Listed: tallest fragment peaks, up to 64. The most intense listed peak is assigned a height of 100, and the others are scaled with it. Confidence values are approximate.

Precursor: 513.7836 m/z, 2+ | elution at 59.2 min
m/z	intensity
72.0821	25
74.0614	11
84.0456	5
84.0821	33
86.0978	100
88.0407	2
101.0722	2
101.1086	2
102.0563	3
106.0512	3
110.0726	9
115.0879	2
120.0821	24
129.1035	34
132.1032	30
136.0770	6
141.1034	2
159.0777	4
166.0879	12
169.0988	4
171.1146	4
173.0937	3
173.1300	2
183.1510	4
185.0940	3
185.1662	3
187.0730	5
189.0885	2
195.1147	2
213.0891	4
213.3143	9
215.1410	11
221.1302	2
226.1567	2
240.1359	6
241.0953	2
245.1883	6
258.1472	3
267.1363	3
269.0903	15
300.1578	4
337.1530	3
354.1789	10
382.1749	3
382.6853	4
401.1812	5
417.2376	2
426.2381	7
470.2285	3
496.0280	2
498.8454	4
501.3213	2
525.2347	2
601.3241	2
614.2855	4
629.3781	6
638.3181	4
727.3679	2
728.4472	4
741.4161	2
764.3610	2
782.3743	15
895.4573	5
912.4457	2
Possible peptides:
* KEPAPDSGLL (confidence 99%)
Mods: none
Intensity explained: 47%
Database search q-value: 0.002
Protein match: Isochorismatase domain-containing protein 2 (ISOC2, Q96AB3)
Residues: 185-194
Taxon: Homo sapiens
Measured neutral mass: 1025.553 Da
Stretches of unproven order: K1-E2, P3-A4, P5-D6, S7-G8
Assigned peaks:
132.1032  y(1)
245.1883  y(2)
601.3241  y(6)
258.1472  b(2)
426.2381  b(4)
638.3181  b(6)
782.3743  b(8)
895.4573  b(9)
240.1359  b(2)-H2O
764.3610  b(8)-H2O
382.6853  b(8)-H2O++
101.1086  a(1)
470.2285  int PDSGL
525.2347  int PAPDSG
84.0456  imm. E-H2O
84.0821  imm. K-NH3
86.0978  imm. L/I
88.0407  imm. D
102.0563  imm. E

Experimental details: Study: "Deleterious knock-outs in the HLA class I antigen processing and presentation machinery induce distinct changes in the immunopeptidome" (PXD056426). This one is from Homo sapiens. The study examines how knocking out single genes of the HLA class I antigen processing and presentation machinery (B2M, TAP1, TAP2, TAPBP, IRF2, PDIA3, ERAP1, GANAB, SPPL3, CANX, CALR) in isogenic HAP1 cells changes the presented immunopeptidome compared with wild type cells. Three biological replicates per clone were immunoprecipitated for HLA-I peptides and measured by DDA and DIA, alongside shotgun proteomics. Sample conditions: strain: HAP1; material: cultured cells; extract: HLA class I immunopeptides (W6/32 immunoprecipitation). Digestion enzyme: none used. The fragmentation method was HCD, and the measurements were made on Q Exactive HF.